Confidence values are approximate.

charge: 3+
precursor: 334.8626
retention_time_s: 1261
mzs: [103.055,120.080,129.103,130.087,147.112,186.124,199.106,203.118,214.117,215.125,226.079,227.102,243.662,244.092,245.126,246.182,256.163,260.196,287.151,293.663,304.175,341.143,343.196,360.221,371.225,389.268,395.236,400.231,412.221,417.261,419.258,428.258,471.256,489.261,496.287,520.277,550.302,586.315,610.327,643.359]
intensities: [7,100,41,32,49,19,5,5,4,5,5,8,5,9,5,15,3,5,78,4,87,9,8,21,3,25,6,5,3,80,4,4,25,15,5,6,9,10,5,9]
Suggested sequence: FRLPENVK (99%)
Modifications: none; Molecular formula: C46H75N13O12; Cleavages seen: 7 of 7; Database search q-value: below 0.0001; Observed mass: 1001.566 Da
Ion assignments: imm(F) 120.080; y1-H2O 129.103; y1-NH3 130.087; y1 147.112; int(NV-CO) 186.124; int(PE-CO) 199.106; int(NV) 214.117; int(EN-H2O) 226.079; int(PE) 227.102; int(EN) 244.092; y2 246.182; b2-NH3 287.151; y5²⁺ 293.663; b2 304.175; int(PEN) 341.143; y3-NH3 343.196; y3 360.221; a3 389.268; b3-NH3 400.231; b3 417.261; y7-H2O²⁺ 419.258; y7²⁺ 428.258; y4-H2O 471.256; y4 489.261; int(RLPE) 496.287; y5 586.315; b5 643.359

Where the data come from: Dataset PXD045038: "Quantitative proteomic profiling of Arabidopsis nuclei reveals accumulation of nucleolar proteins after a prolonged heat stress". This sample is of Arabidopsis thaliana origin. Sample details: strain: Col-0; material: seedling nuclei; time: 15-day-old seedlings; medium: MS medium with 1% sucrose; extract: nuclear protein extract. The enzyme used for digestion was trypsin. Instrument | Q Exactive Plus.